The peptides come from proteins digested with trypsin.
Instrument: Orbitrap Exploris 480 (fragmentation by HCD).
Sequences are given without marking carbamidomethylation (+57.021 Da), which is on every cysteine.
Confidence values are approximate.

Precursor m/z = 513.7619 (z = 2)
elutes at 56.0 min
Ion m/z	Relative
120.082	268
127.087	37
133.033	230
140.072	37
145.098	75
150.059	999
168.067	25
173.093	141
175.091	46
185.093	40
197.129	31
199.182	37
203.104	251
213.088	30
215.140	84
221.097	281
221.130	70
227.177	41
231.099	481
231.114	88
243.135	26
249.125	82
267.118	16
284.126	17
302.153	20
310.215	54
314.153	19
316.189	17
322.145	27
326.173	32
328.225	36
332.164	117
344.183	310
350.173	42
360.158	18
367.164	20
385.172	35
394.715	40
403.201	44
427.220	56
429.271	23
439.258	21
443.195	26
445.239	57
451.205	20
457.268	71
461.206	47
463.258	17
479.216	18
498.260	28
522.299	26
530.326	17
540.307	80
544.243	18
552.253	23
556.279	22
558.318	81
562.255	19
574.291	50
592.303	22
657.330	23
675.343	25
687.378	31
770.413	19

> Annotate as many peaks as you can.
150.059 (y1), 221.097 (y2), 322.145 (y3), 231.099 (b2), 344.183 (b3), 457.268 (b4), 558.318 (b5), 451.205 (y4-H2O), 552.253 (y5-H2O), 213.088 (b2-H2O), 326.173 (b3-H2O), 439.258 (b4-H2O), 540.307 (b5-H2O), 687.378 (b6-H2O), 203.104 (a2), 316.189 (a3), 429.271 (a4), 530.326 (a5), 145.098 (TA-CO internal), 173.093 (TA internal), 197.129 (IT-H2O internal), 199.182 (II-CO internal), 215.140 (IT internal), 221.130 (TF-CO internal), 227.177 (II internal), 231.114 (TF-H2O internal), 243.135 (EI internal), 249.125 (TF internal), 310.215 (IIT-H2O internal), 328.225 (IIT internal), 332.164 (TFT-H2O internal), 350.173 (TFT internal), 463.258 (ITFT internal), 120.082 (imm F)

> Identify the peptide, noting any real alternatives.
TEIITFTAM (prob. 99%)

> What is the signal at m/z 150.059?
Ion: y1. m/z: 150.059. Corresponds to the last residue (M), charge 1+.